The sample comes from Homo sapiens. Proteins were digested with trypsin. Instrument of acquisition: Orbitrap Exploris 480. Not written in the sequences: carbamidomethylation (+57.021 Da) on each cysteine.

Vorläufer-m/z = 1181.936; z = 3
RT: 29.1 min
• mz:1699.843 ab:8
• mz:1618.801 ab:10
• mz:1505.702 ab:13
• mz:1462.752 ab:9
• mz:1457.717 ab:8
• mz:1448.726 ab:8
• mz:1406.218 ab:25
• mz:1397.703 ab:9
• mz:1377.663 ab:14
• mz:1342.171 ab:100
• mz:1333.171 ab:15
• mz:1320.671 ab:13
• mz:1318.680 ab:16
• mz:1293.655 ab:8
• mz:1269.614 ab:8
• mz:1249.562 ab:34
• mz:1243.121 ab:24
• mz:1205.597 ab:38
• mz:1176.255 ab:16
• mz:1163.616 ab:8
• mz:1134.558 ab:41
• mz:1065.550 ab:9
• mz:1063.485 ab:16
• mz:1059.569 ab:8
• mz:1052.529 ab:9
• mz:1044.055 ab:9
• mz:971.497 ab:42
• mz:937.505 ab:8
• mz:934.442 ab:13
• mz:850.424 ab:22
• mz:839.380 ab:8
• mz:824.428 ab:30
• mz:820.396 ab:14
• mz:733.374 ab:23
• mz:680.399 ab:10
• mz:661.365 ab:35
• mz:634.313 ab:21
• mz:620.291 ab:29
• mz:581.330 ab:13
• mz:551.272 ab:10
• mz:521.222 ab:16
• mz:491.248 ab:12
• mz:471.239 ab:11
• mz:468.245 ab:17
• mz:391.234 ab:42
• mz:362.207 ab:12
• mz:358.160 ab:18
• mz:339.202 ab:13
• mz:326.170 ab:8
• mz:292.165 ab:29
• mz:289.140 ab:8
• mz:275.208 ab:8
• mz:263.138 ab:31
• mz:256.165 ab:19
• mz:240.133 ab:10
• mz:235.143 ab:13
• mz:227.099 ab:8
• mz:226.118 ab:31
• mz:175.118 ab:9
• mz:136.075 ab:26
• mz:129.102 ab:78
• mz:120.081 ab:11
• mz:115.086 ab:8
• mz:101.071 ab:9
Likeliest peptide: VYVEELKPTPEGDLEILLQKWENGECAQKK - 0.99
Monoisotopic mass: 3542.7967 Da; Matched intensity: 54%; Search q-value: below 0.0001; Neutral mass: 3542.786 Da
Fragment annotation: imm. Q (101.07); y1-18 (129.10); imm. Y (136.08); a2 (235.14); b2 (263.14); y2 (275.21); internal VEE (358.16); b3 (362.21); b4 (491.25); internal YVEE (521.22); b5 (620.29); b6 (733.37); y7 (820.40); b15^2 (850.42); y8 (934.44); y17^2 (1044.06); b9 (1059.57); y9 (1063.49); precursor-17^3 (1176.26); y21^2 (1243.12); y10 (1249.56); y22^2 (1293.66); y23-18^2 (1333.17); y23^2 (1342.17); y11 (1377.66); y24-17^2 (1397.70); y24^2 (1406.22); b13 (1457.72); y25^2 (1462.75); y12 (1505.70); y13 (1618.80); b15 (1699.84)